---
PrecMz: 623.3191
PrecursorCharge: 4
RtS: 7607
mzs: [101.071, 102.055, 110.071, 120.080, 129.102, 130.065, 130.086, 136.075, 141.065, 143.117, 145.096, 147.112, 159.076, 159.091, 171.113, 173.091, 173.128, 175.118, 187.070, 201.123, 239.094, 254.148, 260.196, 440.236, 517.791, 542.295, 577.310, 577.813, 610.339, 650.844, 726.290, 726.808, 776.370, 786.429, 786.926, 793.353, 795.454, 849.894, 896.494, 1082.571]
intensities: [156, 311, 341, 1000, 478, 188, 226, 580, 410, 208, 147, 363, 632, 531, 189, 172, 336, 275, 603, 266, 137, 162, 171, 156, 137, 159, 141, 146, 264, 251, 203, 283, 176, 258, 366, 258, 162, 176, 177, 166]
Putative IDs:
* GEETSTNSIASIFAWTK[Carbamidomethyl]GLHQR: 40%
Peak annotations: 175.118 = y1, 440.236 = y3, 610.339 = y5, 795.454 = y6, 896.494 = y7, 1082.571 = y8, 577.310 = y9(2+), 650.844 = y10(2+), 786.429 = y13(2+), 187.070 = b2, 159.076 = a2, 143.117 = internal-GL-28, 171.113 = internal-GL, 173.128 = internal-SI-28, 201.123 = internal-SI, 101.071 = imm Q, 102.055 = imm E, 110.071 = imm H, 120.080 = imm F, 159.091 = imm W, 577.813 = y9(2+) iso1, 786.926 = y13(2+) iso1

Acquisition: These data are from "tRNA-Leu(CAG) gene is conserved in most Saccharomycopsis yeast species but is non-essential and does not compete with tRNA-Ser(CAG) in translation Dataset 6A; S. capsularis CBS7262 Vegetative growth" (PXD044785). The sample was prepared from Saccharomycopsis capsularis. Cells scraped from YPD agar; Preomics iST lysis, LysC/trypsin digestion, optional iST column fractionation; C18 nanoLC (60 min for fractions, 180 min for whole lysate) on Q Exactive, DDA top-12 HCD. Sample conditions: strain: CBS7262; material: cells; time: vegetative growth, 3 days; medium: YPD agar. Proteolysis: trypsin. MS2 spectra: HCD, acquired on Q Exactive.